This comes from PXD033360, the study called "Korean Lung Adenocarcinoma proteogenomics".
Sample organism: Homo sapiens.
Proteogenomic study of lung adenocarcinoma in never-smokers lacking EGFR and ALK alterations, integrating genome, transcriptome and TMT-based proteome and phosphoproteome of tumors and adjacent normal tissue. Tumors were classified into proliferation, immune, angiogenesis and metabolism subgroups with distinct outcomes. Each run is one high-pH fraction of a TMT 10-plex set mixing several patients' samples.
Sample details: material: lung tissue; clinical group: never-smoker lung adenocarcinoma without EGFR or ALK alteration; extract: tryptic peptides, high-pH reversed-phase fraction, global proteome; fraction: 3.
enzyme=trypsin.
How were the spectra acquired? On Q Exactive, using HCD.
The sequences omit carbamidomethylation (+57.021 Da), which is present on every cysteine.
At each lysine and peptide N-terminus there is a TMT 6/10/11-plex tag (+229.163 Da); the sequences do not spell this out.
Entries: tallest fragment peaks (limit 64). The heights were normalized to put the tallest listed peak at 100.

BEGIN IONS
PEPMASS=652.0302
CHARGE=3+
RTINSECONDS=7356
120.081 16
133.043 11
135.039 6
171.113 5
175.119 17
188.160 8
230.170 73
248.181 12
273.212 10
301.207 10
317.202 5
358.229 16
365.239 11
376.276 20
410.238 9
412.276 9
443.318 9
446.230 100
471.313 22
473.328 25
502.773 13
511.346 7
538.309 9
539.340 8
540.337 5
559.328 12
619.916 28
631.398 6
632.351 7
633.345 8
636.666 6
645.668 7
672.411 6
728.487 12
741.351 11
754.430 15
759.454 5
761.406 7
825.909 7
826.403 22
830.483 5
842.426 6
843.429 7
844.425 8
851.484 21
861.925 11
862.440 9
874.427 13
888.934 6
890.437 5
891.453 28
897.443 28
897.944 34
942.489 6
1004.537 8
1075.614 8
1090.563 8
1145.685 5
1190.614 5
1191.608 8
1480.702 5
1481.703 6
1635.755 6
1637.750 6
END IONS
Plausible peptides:
1. FRNEDIVPTNYK: 99%
Formula: C83[13C]8H142N20[15N]2O25; Intensity explained: 37%; Cleavages seen: 6 of 11; Precursor neutral mass: 1953.069 Da
Matched peaks: 120.081 imm. F; 230.170 intact tag; 376.276 y1; 446.230 b5^2; 502.773 b6^2; 539.340 y2; 754.430 y4; 851.484 y5; 874.427 b5-NH3; 891.453 b5; 1004.537 b6